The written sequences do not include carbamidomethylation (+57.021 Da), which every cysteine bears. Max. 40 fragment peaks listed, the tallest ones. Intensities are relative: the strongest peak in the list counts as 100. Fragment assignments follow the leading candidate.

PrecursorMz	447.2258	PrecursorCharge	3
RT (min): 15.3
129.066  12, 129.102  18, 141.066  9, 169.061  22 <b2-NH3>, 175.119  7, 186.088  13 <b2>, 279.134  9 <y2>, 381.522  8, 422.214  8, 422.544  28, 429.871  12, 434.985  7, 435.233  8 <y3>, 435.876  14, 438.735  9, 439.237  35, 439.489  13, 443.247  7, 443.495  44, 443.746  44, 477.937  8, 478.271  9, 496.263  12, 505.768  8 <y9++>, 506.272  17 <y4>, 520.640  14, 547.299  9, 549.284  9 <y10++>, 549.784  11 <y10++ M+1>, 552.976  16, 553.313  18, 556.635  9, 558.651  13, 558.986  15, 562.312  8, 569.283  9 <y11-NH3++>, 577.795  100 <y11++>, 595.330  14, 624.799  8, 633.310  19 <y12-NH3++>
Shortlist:
#1 GQGSGRGPHARPY (99%)
Mods: none
Monoisotopic mass: 1338.6541 Da
Precursor mass error: +1.1 ppm
Cleavages seen: 6 of 12
Protein: La-related protein 1-like (LOC113508673, A0A7E5X2W4)
Species: Trichoplusia ni
Observed mass: 1338.656 Da
Termini: one end was not made by the enzyme
Order not shown by the fragments: G1-Q2, G5-H9, P12-Y13

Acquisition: Taxon: Trichoplusia ni. Experimental condition: strain: High Five cells; material: purified recombinant human UBR4/KCMF1/CALM1 complex with copurified insect proteins; extract: HisTrap affinity and size-exclusion purification. Digestion of the proteins employed Asp-N. Instrument: Orbitrap Exploris 480; fragmentation: HCD.